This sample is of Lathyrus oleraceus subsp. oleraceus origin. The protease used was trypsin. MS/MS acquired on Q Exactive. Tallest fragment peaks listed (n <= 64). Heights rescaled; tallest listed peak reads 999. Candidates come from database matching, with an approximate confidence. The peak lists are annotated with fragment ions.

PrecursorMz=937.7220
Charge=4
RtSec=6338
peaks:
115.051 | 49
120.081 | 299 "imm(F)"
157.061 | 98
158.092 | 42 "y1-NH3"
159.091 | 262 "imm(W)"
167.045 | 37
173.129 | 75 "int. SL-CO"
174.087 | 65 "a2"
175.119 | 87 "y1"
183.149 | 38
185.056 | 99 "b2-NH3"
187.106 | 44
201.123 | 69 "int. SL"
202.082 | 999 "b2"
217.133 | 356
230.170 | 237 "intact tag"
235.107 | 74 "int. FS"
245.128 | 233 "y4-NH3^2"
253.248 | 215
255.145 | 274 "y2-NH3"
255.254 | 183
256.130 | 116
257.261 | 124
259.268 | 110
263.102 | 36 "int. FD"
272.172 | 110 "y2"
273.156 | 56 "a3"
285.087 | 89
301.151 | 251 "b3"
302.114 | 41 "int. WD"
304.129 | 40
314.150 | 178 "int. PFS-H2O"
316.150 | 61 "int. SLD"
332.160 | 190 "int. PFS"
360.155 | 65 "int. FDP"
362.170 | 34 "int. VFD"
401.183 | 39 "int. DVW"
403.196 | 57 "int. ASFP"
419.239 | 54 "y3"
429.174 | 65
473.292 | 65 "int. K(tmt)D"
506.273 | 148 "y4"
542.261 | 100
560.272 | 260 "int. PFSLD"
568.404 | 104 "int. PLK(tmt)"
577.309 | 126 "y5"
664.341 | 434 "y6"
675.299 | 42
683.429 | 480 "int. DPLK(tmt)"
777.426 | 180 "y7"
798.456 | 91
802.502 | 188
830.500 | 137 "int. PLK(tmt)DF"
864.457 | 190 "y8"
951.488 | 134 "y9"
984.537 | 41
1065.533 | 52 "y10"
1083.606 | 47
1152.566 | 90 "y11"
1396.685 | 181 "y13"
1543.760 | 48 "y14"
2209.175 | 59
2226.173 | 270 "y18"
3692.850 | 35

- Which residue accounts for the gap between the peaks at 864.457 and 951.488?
  Between the peaks lies a gap of 87.031, matching serine (S), for which the residue mass is 87.032.

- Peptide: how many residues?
  The peptide has 31 residues.

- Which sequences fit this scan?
  SNVFDPFSLDVWDPLK(tmt)DFPFSNSSLSASFPR (near certain)

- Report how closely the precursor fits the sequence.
  Calculation gives m/z 937.7188, hence an error of +3.4 ppm.

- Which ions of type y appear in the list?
  y1, y2, y3, y4, y5, y6, y7, y8, y9, y10, y11, y13, y14 and y18.

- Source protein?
  SHSP domain-containing protein (KIW84_072971, A0A9D4VPL3, Pisum sativum), residues 15 to 45; it is shared, with other genes numbering 1.